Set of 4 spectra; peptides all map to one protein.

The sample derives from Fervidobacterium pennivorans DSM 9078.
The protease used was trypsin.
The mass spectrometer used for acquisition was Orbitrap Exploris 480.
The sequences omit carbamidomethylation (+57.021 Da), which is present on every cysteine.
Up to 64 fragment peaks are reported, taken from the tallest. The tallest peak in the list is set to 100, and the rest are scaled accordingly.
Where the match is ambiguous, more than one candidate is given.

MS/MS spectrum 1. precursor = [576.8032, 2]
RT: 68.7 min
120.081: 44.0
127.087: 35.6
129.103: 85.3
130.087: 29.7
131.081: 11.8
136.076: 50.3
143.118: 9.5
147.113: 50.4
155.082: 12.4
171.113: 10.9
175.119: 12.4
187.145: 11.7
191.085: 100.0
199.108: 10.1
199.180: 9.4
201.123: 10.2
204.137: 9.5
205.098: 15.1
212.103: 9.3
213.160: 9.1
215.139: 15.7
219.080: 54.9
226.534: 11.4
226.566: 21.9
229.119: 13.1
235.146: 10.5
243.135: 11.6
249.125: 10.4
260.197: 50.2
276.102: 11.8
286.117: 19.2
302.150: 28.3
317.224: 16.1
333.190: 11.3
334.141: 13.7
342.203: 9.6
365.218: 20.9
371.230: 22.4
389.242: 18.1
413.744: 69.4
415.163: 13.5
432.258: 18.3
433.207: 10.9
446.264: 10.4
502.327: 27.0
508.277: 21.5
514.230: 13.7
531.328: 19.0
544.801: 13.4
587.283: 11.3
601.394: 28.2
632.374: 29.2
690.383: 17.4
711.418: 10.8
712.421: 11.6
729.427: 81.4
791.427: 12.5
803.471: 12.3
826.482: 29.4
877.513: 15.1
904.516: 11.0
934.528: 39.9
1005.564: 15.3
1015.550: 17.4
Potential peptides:
1) M[+15.9949]AGFEVIELK	firm
Annotation: {"147.113": "y1", "260.197": "y2", "389.242": "y3", "502.327": "y4", "601.394": "y5", "877.513": "y7", "934.528": "y8", "1005.564": "y9", "219.080": "b2", "276.102": "b3", "129.103": "y1-H2O", "130.087": "y1-NH3", "371.230": "y3-H2O", "712.421": "y6-H2O", "155.082": "b2-CH4SO", "212.103": "b3-CH4SO", "587.283": "b6-CH4SO", "191.085": "a2", "544.801": "p-CH4SO++", "334.141": "GFE internal", "342.203": "EVI internal", "433.207": "GFEV internal", "120.081": "imm(F)"}

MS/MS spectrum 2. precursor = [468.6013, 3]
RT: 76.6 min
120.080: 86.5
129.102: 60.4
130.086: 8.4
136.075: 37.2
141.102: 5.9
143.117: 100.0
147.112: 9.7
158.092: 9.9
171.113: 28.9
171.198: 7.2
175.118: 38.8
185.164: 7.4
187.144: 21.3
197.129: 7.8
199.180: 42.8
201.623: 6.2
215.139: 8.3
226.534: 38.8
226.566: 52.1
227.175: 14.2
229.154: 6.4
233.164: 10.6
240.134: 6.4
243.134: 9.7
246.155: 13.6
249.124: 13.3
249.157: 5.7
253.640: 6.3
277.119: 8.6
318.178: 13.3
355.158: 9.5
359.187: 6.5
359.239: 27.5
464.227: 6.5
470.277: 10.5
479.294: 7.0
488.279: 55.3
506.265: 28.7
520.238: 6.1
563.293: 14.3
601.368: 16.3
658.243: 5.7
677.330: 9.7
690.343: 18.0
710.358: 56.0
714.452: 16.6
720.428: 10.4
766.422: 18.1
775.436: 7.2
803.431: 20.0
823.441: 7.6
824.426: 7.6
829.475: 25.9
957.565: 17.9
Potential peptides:
1) GLFEKDILEIAR	firm
Annotation: {"175.118": "y1", "246.155": "y2", "359.239": "y3", "488.279": "y4", "601.368": "y5", "714.452": "y6", "829.475": "y7", "957.565": "y8", "479.294": "y8++", "171.113": "b2", "318.178": "b3", "690.343": "b6", "803.431": "b7", "158.092": "y1-NH3", "470.277": "y4-H2O", "143.117": "a2", "775.436": "a7", "199.180": "IL-CO internal", "215.139": "LE-CO internal", "227.175": "IL internal", "243.134": "LE internal", "249.124": "FE-CO internal", "277.119": "FE internal", "520.238": "FEKD internal", "120.080": "imm(F)"}

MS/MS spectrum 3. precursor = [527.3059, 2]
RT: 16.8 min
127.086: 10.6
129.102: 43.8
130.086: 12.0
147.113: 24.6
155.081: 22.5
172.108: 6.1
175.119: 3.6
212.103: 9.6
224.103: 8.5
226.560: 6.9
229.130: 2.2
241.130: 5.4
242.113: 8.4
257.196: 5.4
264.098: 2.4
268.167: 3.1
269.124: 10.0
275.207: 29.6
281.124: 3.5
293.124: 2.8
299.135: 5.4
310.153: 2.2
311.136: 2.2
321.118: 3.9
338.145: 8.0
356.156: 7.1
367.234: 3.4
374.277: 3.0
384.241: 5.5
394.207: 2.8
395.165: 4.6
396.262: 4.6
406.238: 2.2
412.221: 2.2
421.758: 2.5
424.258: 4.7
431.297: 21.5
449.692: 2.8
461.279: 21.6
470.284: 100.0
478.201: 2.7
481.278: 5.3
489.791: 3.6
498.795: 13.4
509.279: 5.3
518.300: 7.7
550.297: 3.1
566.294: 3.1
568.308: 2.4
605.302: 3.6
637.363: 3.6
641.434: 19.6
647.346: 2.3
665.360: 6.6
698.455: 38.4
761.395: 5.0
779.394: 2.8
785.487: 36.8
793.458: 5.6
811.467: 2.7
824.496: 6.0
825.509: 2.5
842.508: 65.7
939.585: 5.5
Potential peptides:
1) GGPGSGPIGVKK	firm
Annotation: {"147.113": "y1", "275.207": "y2", "374.277": "y3", "431.297": "y4", "641.434": "y6", "698.455": "y7", "785.487": "y8", "842.508": "y9", "421.758": "y9++", "470.284": "y10++", "498.795": "y11++", "212.103": "b3", "269.124": "b4", "356.156": "b5", "129.102": "y1-H2O", "130.086": "y1-NH3", "257.196": "y2-H2O", "384.241": "y8-H2O++", "824.496": "y9-H2O", "461.279": "y10-H2O++", "489.791": "y11-H2O++", "338.145": "b5-H2O", "395.165": "b6-H2O", "605.302": "b8-H2O", "761.395": "b10-H2O", "241.130": "a4", "518.300": "p-H2O++", "127.086": "GP-CO internal", "155.081": "GP internal", "224.103": "PGS-H2O internal", "242.113": "PGS internal", "268.167": "GPI internal", "299.135": "GPGS internal", "367.234": "PIGV internal"}

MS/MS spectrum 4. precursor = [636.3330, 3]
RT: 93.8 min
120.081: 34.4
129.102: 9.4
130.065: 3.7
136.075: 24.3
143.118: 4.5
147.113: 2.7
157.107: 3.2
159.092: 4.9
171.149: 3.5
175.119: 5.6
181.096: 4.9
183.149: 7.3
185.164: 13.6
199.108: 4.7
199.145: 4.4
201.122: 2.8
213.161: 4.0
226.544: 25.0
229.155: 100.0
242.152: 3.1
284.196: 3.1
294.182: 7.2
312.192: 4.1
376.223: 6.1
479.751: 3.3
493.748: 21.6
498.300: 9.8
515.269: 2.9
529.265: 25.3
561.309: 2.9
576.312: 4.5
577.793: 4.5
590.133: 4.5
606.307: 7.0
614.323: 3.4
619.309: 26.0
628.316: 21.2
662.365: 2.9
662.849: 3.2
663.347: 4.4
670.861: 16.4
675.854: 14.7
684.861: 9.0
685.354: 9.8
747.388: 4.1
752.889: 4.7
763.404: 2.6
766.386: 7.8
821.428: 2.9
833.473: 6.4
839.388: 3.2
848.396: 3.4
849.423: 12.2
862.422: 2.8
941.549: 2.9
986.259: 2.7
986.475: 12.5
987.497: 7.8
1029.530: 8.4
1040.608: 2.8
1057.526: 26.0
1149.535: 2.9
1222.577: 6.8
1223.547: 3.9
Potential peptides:
1) RILDYGMHAPTIYFPL	firm
Annotation: {"229.155": "y2", "376.223": "y3", "498.300": "b4", "849.423": "b7", "986.475": "b8", "493.748": "b8++", "1057.526": "b9", "529.265": "b9++", "577.793": "b10++", "628.316": "b11++", "684.861": "b12++", "766.386": "b13++", "619.309": "b11-H2O++", "675.854": "b12-H2O++", "821.428": "a7", "1029.530": "a9", "181.096": "PT-H2O internal", "199.108": "PT internal", "294.182": "PTI-H2O internal", "312.192": "PTI internal", "120.081": "imm(F)", "136.075": "imm(Y)"}

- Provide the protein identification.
  Probable glycine dehydrogenase (decarboxylating) subunit 2 (gcvPB, H9UCE6).

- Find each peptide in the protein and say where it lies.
  MAGFEVIELK (173-182), GLFEKDILEIAR (214-225), GGPGSGPIGVKK (273-284), RILDYGMHAPTIYFPL (395-410).

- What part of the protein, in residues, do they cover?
  Of the 477 residues in the protein, the peptides cover 50, or 10%.